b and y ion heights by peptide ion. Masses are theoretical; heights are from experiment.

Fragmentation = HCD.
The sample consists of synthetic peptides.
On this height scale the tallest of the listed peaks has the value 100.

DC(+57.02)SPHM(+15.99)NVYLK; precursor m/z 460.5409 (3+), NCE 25
(147.113 20.0) [y1] (212.134 3.0) [y3^2] (260.197 16.0) [y2] (261.668 2.0) [y4^2]
(276.065 23.0) [b2] (363.097 3.0) [b3] (392.207 5.0) [y6^2] (423.260 40.0) [y3]
(460.737 84.0) [y7^2] (479.181 2.0) [b8^2] (509.263 100.0) [y8^2] (522.329 5.0) [y4]
(552.779 45.0) [y9^2] (632.794 4.0) [y10^2] (636.372 5.0) [y5] (783.407 12.0) [y6]
(920.466 4.0) [y7] (957.355 2.0) [b8] (1017.519 2.0) [y8]

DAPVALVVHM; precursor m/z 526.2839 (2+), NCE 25
(187.071 3.0) [b2] (284.124 3.0) [b3] (287.117 3.0) [y2] (383.193 2.0) [b4]
(386.186 2.0) [y3] (433.252 100.0) [y8^2] (454.230 2.0) [b5] (485.254 4.0) [y4]
(598.338 6.0) [y5] (669.375 16.0) [y6] (768.444 5.0) [y7] (865.496 9.0) [y8]

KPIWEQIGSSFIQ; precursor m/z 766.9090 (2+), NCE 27
(147.076 100.0) [y1] (226.155 3.0) [b2] (260.160 62.0) [y2] (339.239 8.0) [b3]
(407.229 7.0) [y3] (476.766 2.0) [b8^2] (494.261 3.0) [y4] (520.282 3.0) [b9^2]
(525.318 6.0) [b4] (563.798 8.0) [b10^2] (581.293 2.0) [y5] (637.332 18.0) [b11^2]
(638.314 6.0) [y6] (654.361 7.0) [b5] (693.874 10.0) [b12^2] (751.398 4.0) [y7]
(782.420 9.0) [b6] (879.457 2.0) [y8] (895.504 25.0) [b7] (952.525 8.0) [b8]
(1008.500 1.0) [y9] (1039.557 11.0) [b9] (1126.589 24.0) [b10] (1194.579 2.0) [y10]
(1273.658 79.0) [b11] (1386.742 70.0) [b12]

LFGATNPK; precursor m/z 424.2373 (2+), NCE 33
(147.113 7.0) [y1] (244.166 61.0) [y2] (261.160 7.0) [b2] (318.181 3.0) [b3]
(358.208 12.0) [y3] (367.695 1.0) [y7^2] (459.256 15.0) [y4] (530.293 8.0) [y5]
(587.315 100.0) [y6] (734.383 33.0) [y7]

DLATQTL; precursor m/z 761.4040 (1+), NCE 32
(132.102 18.0) [y1] (229.118 100.0) [b2] (233.150 15.0) [y2] (300.155 69.0) [b3]
(361.208 12.0) [y3] (401.203 35.0) [b4] (462.256 4.0) [y4] (529.262 6.0) [b5]
(630.309 12.0) [b6]

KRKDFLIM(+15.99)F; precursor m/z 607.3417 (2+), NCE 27
(166.086 4.0) [y1] (285.203 2.0) [b2] (313.122 58.0) [y2] (394.742 3.0) [b6^2]
(413.298 2.0) [b3] (426.206 9.0) [y3] (451.285 30.0) [b7^2] (524.802 100.0) [b8^2]
(528.325 11.0) [b4] (539.290 1.0) [y4] (543.294 2.0) [y8^2] (675.394 6.0) [b5]
(686.358 4.0) [y5] (788.478 25.0) [b6] (901.562 72.0) [b7] (929.480 2.0) [y7]
(1048.597 2.0) [b8]

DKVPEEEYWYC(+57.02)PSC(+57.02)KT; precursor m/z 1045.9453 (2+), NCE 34
(244.129 90.0) [b2] (248.160 14.0) [y2] (343.198 100.0) [b3] (408.191 12.0) [y3]
(440.250 1.0) [b4] (495.223 7.0) [y4] (569.293 1.0) [b5] (592.276 57.0) [y5]
(698.336 2.0) [b6] (752.307 28.0) [y6] (827.378 2.0) [b7] (874.850 4.0) [y13^2]
(915.370 15.0) [y7] (990.441 2.0) [b8] (1101.449 9.0) [y8] (1264.513 4.0) [y9]

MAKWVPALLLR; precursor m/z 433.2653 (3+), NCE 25
(175.119 9.0) [y1] (201.147 3.0) [y3^2] (203.085 3.0) [b2] (257.689 5.0) [y4^2]
(288.203 25.0) [y2] (308.667 1.0) [b5^2] (331.180 6.0) [b3] (341.734 100.0) [y6^2]
(357.194 10.0) [b6^2] (392.712 6.0) [b7^2] (401.287 62.0) [y3] (449.254 2.0) [b8^2]
(514.371 77.0) [y4] (517.259 15.0) [b4] (548.355 3.0) [y9^2] (583.874 6.0) [y10^2]
(585.408 57.0) [y5] (616.328 47.0) [b5] (682.461 71.0) [y6] (781.529 2.0) [y7]
(784.417 22.0) [b7] (897.502 6.0) [b8] (967.609 5.0) [y8]

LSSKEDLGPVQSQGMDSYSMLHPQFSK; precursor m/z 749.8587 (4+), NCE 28
(147.113 17.0) [y1] (201.123 21.0) [b2] (234.145 14.0) [y2] (381.213 14.0) [y3]
(415.716 6.0) [b8^2] (464.243 28.0) [b9^2] (513.777 9.0) [b10^2] (537.774 6.0) [y9^2]
(545.293 6.0) [b5] (577.806 12.0) [b11^2] (606.325 100.0) [y5] (619.305 9.0) [y10^2]
(621.322 10.0) [b12^2] (660.320 15.0) [b6] (662.821 12.0) [y11^2] (685.352 12.0) [b13^2]
(713.862 6.0) [b14^2] (720.335 22.0) [y12^2] (723.003 8.0) [y19^3] (743.383 37.0) [y6]
(773.404 28.0) [b7] (785.855 8.0) [y13^2] (814.366 60.0) [y14^2] (830.425 85.0) [b8]
(856.468 18.0) [y7] (878.395 9.0) [y15^2] (921.911 34.0) [y16^2] (927.478 12.0) [b9]
(985.940 12.0) [y17^2] (1026.547 32.0) [b10] (1035.475 7.0) [y18^2] (1074.540 25.0) [y9]
(1324.635 7.0) [y11]

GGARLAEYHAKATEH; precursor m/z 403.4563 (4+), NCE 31
(115.050 15.0) [b2] (156.077 100.0) [y1] (171.598 8.0) [b4^2] (228.140 3.0) [b5^2]
(229.106 2.0) [y4^2] (263.658 3.0) [b6^2] (265.137 3.0) [y7^3] (285.119 9.0) [y2]
(319.491 13.0) [y8^3] (328.672 9.0) [y6^2] (342.188 28.0) [b4] (386.167 19.0) [y3]
(397.201 61.0) [y7^2] (455.272 13.0) [b5] (457.204 25.0) [y4] (475.913 15.0) [y12^3]
(478.241 3.0) [b9^2] (478.733 42.0) [y8^2] (499.592 71.0) [y13^3] (513.759 3.0) [b10^2]
(518.599 72.0) [y14^3] (526.310 12.0) [b6] (543.254 24.0) [y9^2] (578.773 19.0) [y10^2]
(585.299 27.0) [y5] (635.315 7.0) [y11^2] (655.352 17.0) [b7] (656.336 49.0) [y6]
(793.395 6.0) [y7] (818.416 6.0) [b8]

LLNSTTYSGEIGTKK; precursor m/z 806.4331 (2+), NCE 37
(147.113 27.0) [y1] (227.175 92.0) [b2] (275.208 37.0) [y2] (341.218 33.0) [b3]
(376.255 22.0) [y3] (410.232 5.0) [y8^2] (433.277 77.0) [y4] (546.361 63.0) [y5]
(592.812 4.0) [y11^2] (675.404 8.0) [y6] (732.425 57.0) [y7] (819.457 100.0) [y8]
(982.520 78.0) [y9] (1083.568 88.0) [y10] (1184.616 53.0) [y11] (1271.648 47.0) [y12]
(1385.691 40.0) [y13]

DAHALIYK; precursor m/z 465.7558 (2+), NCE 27
(147.113 30.0) [y1] (187.071 4.0) [b2] (310.176 29.0) [y2] (324.130 23.0) [b3]
(372.724 100.0) [y6^2] (395.167 21.0) [b4] (408.242 25.0) [y7^2] (423.260 6.0) [y3]
(508.251 38.0) [b5] (536.344 10.0) [y4] (607.381 36.0) [y5] (621.336 35.0) [b6]
(744.440 12.0) [y6] (784.399 8.0) [b7]

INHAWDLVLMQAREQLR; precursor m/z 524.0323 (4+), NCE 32
(175.119 5.0) [y1] (288.203 1.0) [y2] (365.193 3.0) [b3] (369.172 4.0) [b6^2]
(386.725 2.0) [y6^2] (416.262 1.0) [y3] (425.714 2.0) [b7^2] (436.230 4.0) [b4]
(450.754 10.0) [y7^2] (516.274 38.0) [y8^2] (545.304 1.0) [y4] (572.816 100.0) [y9^2]
(622.351 36.0) [y10^2] (678.893 7.0) [y11^2] (736.406 5.0) [y12^2] (737.337 18.0) [b6]
(829.446 1.0) [y13^2] (850.421 15.0) [b7] (949.489 4.0) [b8]